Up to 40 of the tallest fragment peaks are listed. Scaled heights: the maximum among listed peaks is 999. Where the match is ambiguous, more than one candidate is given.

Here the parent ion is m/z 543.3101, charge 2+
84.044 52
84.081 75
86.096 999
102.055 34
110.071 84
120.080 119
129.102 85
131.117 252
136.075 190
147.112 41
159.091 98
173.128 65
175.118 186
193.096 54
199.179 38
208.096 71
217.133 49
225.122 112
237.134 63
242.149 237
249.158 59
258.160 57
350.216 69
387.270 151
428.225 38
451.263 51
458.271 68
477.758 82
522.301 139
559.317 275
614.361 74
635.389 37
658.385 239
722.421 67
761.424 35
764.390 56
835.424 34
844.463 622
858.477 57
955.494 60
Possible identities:
* LQWVGDIVR, 0.99
Mods: none
Elemental formula: C50H80N14O13
Calculated monoisotopic mass: 1084.6029 Da
Error: +2.5 ppm
Share of listed intensity explained: 61%
Taxon: Mytilus edulis
Stretches of unproven order: L1-Q2, G5-D6, I7-V8
Explained peaks:
immonium L/I 86.10
y_7 844.46
y_5 559.32
y_6 658.39
b_2 242.15
y_1 175.12
y_3 387.27
b_2-NH3 225.12
immonium W 159.09
y_8-H2O^2+ 477.76
y_8-NH3 955.49
immonium Q-NH3 84.04
b_3 428.23

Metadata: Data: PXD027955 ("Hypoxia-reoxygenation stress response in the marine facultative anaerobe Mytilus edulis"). The material is from Mytilus edulis. Experimental condition: material: digestive gland mitochondria; extract: phosphoprotein enrichment; treatment: normoxic control. The digesting enzyme was trypsin. Mass spectrometer: Q Exactive.